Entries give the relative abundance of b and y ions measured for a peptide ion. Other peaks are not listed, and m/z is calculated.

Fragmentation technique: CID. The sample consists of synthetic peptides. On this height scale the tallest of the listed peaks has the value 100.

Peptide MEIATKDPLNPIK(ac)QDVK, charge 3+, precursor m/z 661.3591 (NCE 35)
1113.561, 10 <b10>
1096.636, 3 <y9>
999.518, 11 <b9>
983.552, 7 <y8>
926.015, 13 <y16^2>
918.482, 4 <b16^2>
869.509, 33 <y7>
868.948, 4 <b15^2>
861.493, 100 <y15^2>
811.435, 2 <b14^2>
804.951, 52 <y14^2>
789.381, 2 <b7>
772.456, 2 <y6>
769.433, 22 <y13^2>
747.405, 1 <b13^2>
718.909, 4 <y12^2>
674.354, 1 <b6>
605.810, 3 <b11^2>
597.348, 5 <y10^2>
557.284, 9 <b10^2>
548.822, 10 <y9^2>
546.259, 2 <b5>
500.263, 5 <b9^2>
492.280, 24 <y8^2>
489.267, 3 <y4>
445.212, 4 <b4>
443.721, 1 <b8^2>
435.258, 36 <y7^2>
386.732, 1 <y6^2>
374.174, 10 <b3>
361.208, 1 <y3>
261.090, 18 <b2>
246.181, 4 <y2>

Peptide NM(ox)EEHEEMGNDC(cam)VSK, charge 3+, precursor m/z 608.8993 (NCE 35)
1168.461, 1 <y10>
1103.377, 2 <b9>
1046.355, 7 <b8>
1039.418, 5 <y9>
915.315, 25 <b7>
910.376, 24 <y8>
855.824, 19 <y14^2>
839.793, 3 <b14^2>
796.277, 8 <b13^2>
786.272, 5 <b6>
782.306, 100 <y13^2>
779.335, 94 <y7>
746.742, 1 <b12^2>
722.314, 30 <y6>
717.785, 16 <y12^2>
666.727, 10 <b11^2>
657.230, 9 <b5>
653.264, 14 <y11^2>
584.734, 6 <y10^2>
552.192, 18 <b9^2>
523.681, 24 <b8^2>
520.171, 6 <b4>
493.244, 21 <y4>
458.161, 34 <b7^2>
455.691, 24 <y8^2>
393.640, 6 <b6^2>
391.128, 4 <b3>
390.171, 11 <y7^2>
361.661, 7 <y6^2>
333.213, 6 <y3>
329.118, 2 <b5^2>
262.086, 13 <b2>
234.145, 13 <y2>

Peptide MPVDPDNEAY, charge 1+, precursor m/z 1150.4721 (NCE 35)
1019.432, 14 <y9>
969.398, 49 <b9>
922.379, 3 <y8>
898.361, 50 <b8>
823.310, 34 <y7>
769.319, 12 <b7>
708.284, 100 <y6>
655.276, 19 <b6>
540.249, 1 <b5>
496.204, 1 <y4>
443.196, 10 <b4>
328.169, 2 <b3>

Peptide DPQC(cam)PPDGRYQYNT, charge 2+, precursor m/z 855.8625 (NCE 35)
1477.616, 6 <b12>
1370.579, 13 <y11>
1314.553, 12 <b11>
1210.549, 100 <y10>
1186.495, 4 <b10>
1113.496, 8 <y9>
1023.431, 4 <b9>
1016.443, 3 <y8>
901.416, 14 <y7>
810.309, 8 <b7>
798.349, 21 <y13^2>
796.333, 41 <b13^2>
749.823, 8 <y12^2>
739.312, 18 <b12^2>
695.282, 3 <b6>
688.294, 2 <y5>
685.793, 6 <y11^2>
657.780, 4 <b11^2>
605.778, 11 <y10^2>
598.229, 4 <b5>
501.176, 33 <b4>
397.172, 2 <y3>
341.146, 4 <b3>

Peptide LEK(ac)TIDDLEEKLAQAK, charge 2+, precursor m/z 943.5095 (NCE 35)
1739.906, 6 <b15>
1668.869, 14 <b14>
1643.885, 4 <y14>
1540.810, 21 <b13>
1473.780, 45 <y13>
1469.773, 22 <b12>
1372.732, 47 <y12>
1356.689, 8 <b11>
1259.648, 90 <y11>
1228.594, 12 <b10>
1144.621, 67 <y10>
1099.552, 9 <b9>
1029.594, 51 <y9>
970.509, 4 <b8>
916.510, 36 <y8>
886.967, 17 <y15^2>
870.457, 13 <b15^2>
857.425, 16 <b7>
834.938, 2 <b14^2>
822.446, 100 <y14^2>
787.467, 28 <y7>
770.909, 6 <b13^2>
742.398, 15 <b6>
737.393, 11 <y13^2>
735.390, 1 <b12^2>
686.870, 3 <y12^2>
678.848, 2 <b11^2>
658.425, 25 <y6>
630.328, 2 <y11^2>
627.371, 8 <b5>
614.801, 5 <b10^2>
572.814, 1 <y10^2>
530.330, 18 <y5>
515.301, 1 <y9^2>
514.287, 18 <b4>
417.246, 19 <y4>
413.239, 24 <b3>
346.208, 5 <y3>